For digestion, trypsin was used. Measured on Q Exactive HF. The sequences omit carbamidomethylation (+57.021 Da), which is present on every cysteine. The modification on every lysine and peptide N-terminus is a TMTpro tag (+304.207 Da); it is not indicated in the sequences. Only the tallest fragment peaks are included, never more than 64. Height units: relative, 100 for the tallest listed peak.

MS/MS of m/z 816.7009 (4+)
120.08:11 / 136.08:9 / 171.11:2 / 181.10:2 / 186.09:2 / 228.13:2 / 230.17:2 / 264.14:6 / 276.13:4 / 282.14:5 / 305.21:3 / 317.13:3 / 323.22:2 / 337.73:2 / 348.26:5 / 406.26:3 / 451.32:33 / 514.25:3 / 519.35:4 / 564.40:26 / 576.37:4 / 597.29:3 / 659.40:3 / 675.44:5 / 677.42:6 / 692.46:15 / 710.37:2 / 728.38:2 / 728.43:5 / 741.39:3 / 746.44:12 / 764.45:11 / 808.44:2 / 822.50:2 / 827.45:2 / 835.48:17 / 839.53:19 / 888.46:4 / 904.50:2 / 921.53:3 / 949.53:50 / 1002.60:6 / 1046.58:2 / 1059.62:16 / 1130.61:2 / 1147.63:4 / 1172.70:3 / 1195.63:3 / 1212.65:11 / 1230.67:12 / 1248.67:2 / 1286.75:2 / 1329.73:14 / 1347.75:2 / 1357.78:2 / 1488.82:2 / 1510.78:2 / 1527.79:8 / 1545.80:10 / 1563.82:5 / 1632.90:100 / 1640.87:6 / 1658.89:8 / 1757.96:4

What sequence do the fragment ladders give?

Precursor m/z 816.7009 at 4+ works out to 3262.774 Da neutral mass.

Starting from water plus a proton (19.018), the y series reads from the C-terminus:
y1 451.32: +432.30 = K(+304.21)
y2 564.40: +113.08 = L/I
y3 692.46: +128.06 = Q
y4 839.53: +147.07 = F
y5 1002.60: +163.07 = Y
y6 1059.62: +57.02 = G
y7 1172.70: +113.08 = L/I
y8 1286.75: +114.05 = N
y9 1357.78: +71.03 = A
y10 1488.82: +131.04 = M
Step from the last y ion to MH+: 1774.96 = an unread stretch

b series from the N-terminal end, starting value H+ (1.007):
b1 406.26: +405.25 = T with the terminal +304.21
b2 519.35: +113.09 = L/I
b3 576.37: +57.02 = G
b4 677.42: +101.05 = T
b5 764.45: +87.03 = S
b6 835.48: +71.03 = A
b7 949.53: +114.05 = N
b8 1046.58: +97.05 = P
b9 1147.63: +101.05 = T
b10 1248.67: +101.04 = T
b11 1347.75: +99.08 = V
b13 1563.82: +216.07 = perhaps D + T, or E + S (order unknown)

Given the precursor mass, the b ion at 1563.82 and the y ion at 1488.82 break bonds that are 212.15 apart: perhaps L/I + V (order unknown)

Putting the steps together: TLGTSANPTTV[gap 216.07][gap 212.15]MANLGYFQLK. This is not a full sequence. Leu and Ile weigh the same, so both are written L.

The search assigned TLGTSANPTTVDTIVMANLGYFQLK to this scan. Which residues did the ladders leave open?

Gap 216.07 -> DT (216.075)
Gap 212.15 -> IV (212.152)
Its calculated mass is 3262.777 Da, and the precursor gives 3262.774.

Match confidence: confident, 99%
Fragment ions: 451.32 is y1, 564.40 is y2, 692.46 is y3, 839.53 is y4, 1002.60 is y5, 1059.62 is y6, 1172.70 is y7, 1286.75 is y8, 1357.78 is y9, 1488.82 is y10, 406.26 is b1, 519.35 is b2, 576.37 is b3, 677.42 is b4, 764.45 is b5, 835.48 is b6, 949.53 is b7, 1046.58 is b8, 1147.63 is b9, 1248.67 is b10, 1347.75 is b11, 1563.82 is b13, 675.44 is y3-NH3, 822.50 is y4-NH3, 659.40 is b4-H2O, 746.44 is b5-H2O, 1130.61 is b9-NH3, 1230.67 is b10-H2O, 1329.73 is b11-H2O, 1545.80 is b13-H2O, 1658.89 is b14-H2O, 1757.96 is b15-H2O, 921.53 is a7, 171.11 is LG internal, 186.09 is AN internal, 228.13 is NL internal, 276.13 is FQ internal, 317.13 is MAN internal, 514.25 is PTTVD internal, 120.08 is imm. F, 136.08 is imm. Y, 305.21 is whole tag